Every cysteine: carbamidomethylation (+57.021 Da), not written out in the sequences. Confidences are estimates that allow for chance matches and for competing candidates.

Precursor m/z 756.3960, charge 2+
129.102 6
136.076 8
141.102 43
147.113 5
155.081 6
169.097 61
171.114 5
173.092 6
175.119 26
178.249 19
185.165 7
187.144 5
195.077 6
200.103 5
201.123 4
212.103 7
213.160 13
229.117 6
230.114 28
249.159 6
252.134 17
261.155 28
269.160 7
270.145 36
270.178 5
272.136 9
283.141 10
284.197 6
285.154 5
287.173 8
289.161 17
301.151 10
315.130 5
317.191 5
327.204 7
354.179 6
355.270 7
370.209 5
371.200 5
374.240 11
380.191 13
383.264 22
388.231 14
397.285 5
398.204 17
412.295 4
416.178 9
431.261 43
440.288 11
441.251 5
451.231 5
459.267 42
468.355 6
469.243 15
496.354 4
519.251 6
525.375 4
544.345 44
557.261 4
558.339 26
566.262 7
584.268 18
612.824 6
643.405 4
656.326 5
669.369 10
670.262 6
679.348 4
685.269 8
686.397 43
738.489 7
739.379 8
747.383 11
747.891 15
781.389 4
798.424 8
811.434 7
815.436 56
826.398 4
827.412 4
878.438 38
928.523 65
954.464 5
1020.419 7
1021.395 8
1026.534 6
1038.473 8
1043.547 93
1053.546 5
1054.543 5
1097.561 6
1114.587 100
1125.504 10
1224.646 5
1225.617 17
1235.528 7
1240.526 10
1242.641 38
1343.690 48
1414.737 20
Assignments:
y10	1114.587
y9	1043.547
y8	928.523
b2	169.097
y7	815.436
y12	1343.690
y6	686.397
a2	141.102
y4	459.267
y11	1242.641
b3	270.145
int(TQ)	230.114
y5	558.339
y1	175.119
y13	1414.737
b6	584.268
y11-NH3	1225.617
b3-H2O	252.134
y2	289.161
b4	398.204
b5	469.243
precursor-NH3^2+	747.891
y3	388.231
b4-H2O	380.191
precursor-H2O^2+	747.383
y6-NH3	669.369
int(ATQ-H2O)	283.141
int(ATQ)	301.151
y2-NH3	272.136
int(TQAD)	416.178
y7-NH3	798.424
b6-H2O	566.262
int(TQ-H2O)	212.103
y11-H2O^2+	612.824
int(DL)	229.117
y9-NH3	1026.534
int(AT)	173.092
int(AT-H2O)	155.081
y10-NH3	1097.561
int(QA)	200.103
int(AVN)	285.154
a4	370.209
y11-H2O	1224.646
b9	954.464
b5-H2O	451.231
y3-NH3	371.200
int(VA)	171.114
int(QAD)	315.130
int(DL-CO)	201.123
b8	826.398
b7-H2O	679.348
Interpretation: PATQADLEQVAVNR
Match probability: 99%
Close rivals: none close
Modified residues: none
Monoisotopic mass: 1510.7740 Da
Intensity explained: 69%
Bond coverage: 13 of 13
Neutral mass: 1510.777 Da

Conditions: This sample is of Moorella thermoacetica ATCC 39073 origin. The sample: strain: ATCC 39073. The digest was prepared with trypsin. For these measurements the instrument was Orbitrap Fusion Lumos and fragmentation was done by HCD.